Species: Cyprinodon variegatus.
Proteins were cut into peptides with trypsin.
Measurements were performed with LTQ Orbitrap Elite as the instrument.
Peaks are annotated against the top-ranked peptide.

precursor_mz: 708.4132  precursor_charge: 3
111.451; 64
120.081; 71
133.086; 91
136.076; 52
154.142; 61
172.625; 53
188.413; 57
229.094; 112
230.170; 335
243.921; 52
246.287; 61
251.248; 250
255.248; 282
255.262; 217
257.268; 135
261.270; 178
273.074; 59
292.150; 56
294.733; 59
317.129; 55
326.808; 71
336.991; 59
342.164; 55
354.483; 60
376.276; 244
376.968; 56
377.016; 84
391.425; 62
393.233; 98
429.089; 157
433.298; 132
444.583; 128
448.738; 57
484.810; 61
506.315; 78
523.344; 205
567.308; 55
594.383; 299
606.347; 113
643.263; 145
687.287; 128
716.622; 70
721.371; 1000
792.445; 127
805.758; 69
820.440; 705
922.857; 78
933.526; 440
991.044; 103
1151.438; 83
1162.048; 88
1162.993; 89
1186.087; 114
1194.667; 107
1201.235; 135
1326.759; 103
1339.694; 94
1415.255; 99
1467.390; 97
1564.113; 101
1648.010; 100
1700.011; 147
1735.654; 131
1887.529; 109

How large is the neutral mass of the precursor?
The expression (m/z − 1.00728) × 3 evaluates to 2122.218 Da.

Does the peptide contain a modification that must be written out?
Yes. Reportable: a TMT 6/10/11-plex tag on the N-terminus and a TMT 6/10/11-plex tag on K16.

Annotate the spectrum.
y_1: 376.276
y_2: 523.344
y_3: 594.383
b_1: 393.233
b_4: 606.347
b_5: 721.371
b_6: 820.440
b_7: 933.526
y_2-NH3: 506.315
a_6: 792.445
imm(F): 120.081
imm(Y): 136.076
whole tag: 230.170

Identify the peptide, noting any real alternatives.
1. (tmt)-YGGVDVLINNAAIAFK(tmt) [very high]

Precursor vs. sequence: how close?
The computed m/z is 708.4137; the error is therefore -0.7 ppm.

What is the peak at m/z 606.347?
The peak at m/z 606.347 is the ion b_4, which here means the first 4 residues (YGGV), charge 1+.

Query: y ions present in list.
y1, y2 and y3.